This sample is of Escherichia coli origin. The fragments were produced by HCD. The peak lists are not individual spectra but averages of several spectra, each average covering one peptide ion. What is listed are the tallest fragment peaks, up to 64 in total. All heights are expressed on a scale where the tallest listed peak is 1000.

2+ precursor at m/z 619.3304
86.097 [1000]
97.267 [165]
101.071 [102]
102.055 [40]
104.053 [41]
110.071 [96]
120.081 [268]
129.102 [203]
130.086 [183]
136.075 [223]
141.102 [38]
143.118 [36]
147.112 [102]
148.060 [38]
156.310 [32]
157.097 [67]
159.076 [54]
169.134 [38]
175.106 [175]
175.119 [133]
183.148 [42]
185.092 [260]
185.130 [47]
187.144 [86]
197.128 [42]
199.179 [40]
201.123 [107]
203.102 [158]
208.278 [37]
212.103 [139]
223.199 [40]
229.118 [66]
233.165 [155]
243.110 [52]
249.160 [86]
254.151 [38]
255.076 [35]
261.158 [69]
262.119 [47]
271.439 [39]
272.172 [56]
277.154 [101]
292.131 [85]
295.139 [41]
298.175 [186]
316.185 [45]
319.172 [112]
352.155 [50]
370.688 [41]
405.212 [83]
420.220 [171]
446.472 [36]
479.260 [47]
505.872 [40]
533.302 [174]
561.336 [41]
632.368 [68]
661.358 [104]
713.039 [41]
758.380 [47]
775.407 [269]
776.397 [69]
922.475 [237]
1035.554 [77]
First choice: TTLFNQLTG(+15.99)AR [likely] or TTLFNQLTGSR [long shot]
Identified fragments for the first candidate: y1 = 175.12 | y3 = 319.17 | y4 = 420.22 | y5 = 533.30 | y6 = 661.36 | y7 = 775.41 | y8 = 922.48 | y9 = 1035.55 | b2 = 203.10 | b3 = 316.19 | y7-NH3 = 758.38 | b2-H2O = 185.09 | b3-H2O = 298.18 | a2 = 175.11 | int LF-CO = 233.17 | int NQ = 243.11 | int LF = 261.16 | int FN = 262.12 | immonium L/I = 86.10 | immonium Q = 101.07 | immonium F = 120.08 | y7 M+1 = 776.40